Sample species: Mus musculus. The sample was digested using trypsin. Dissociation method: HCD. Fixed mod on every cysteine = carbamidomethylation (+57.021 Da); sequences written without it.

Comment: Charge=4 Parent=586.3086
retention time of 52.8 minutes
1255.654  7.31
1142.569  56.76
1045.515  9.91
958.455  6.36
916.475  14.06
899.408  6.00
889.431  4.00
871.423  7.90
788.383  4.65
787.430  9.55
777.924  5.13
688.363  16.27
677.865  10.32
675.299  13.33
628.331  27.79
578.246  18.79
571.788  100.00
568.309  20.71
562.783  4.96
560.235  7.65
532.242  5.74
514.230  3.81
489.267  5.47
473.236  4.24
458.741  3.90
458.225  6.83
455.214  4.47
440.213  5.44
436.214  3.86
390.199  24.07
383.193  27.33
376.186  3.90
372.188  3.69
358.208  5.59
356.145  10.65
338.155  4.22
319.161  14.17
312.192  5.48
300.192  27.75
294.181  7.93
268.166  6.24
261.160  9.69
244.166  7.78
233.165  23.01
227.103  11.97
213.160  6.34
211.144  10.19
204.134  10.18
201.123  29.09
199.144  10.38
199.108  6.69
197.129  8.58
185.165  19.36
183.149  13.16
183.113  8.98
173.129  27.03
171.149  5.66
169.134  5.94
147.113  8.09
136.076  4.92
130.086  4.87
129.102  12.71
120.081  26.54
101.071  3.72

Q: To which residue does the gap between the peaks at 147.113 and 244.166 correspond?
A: The separation is 97.053, consistent with proline (P) at residue mass 97.053.

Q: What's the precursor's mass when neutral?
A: 2341.205 Da, found by subtracting 1.00728 from the m/z and multiplying the difference by 4.

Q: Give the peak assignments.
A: {"120.081": "F immonium", "129.102": "y1-H2O", "130.086": "y1-NH3", "147.113": "y1", "171.149": "VV-CO internal", "173.129": "TV-CO internal", "183.113": "TV-H2O internal", "183.149": "PI-CO internal", "185.165": "VL-CO internal", "199.108": "PE-CO internal", "199.144": "VV internal", "201.123": "TV internal", "211.144": "PI internal", "213.160": "VL internal", "227.103": "PE internal", "233.165": "a2", "244.166": "y2", "261.160": "b2", "294.181": "PIT-H2O internal", "300.192": "TVV internal", "312.192": "PIT internal", "356.145": "PEE internal", "358.208": "y3", "376.186": "b3", "455.214": "PEEV internal", "458.741": "y8 2+", "473.236": "y4", "560.235": "b5-H2O", "562.783": "y10-H2O 2+", "571.788": "y10 2+", "578.246": "b5", "628.331": "y11 2+", "675.299": "b6", "677.865": "y12 2+", "688.363": "y6", "777.924": "y14 2+", "787.430": "y7", "788.383": "b7", "871.423": "b8-H2O", "889.431": "b8", "916.475": "y8", "1045.515": "y9", "1142.569": "y10", "1255.654": "y11"}

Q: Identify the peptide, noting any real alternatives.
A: LFDSDPITVVLPEEVSKDNPK - 99%

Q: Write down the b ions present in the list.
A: b2, b3, b5, b6, b7 and b8.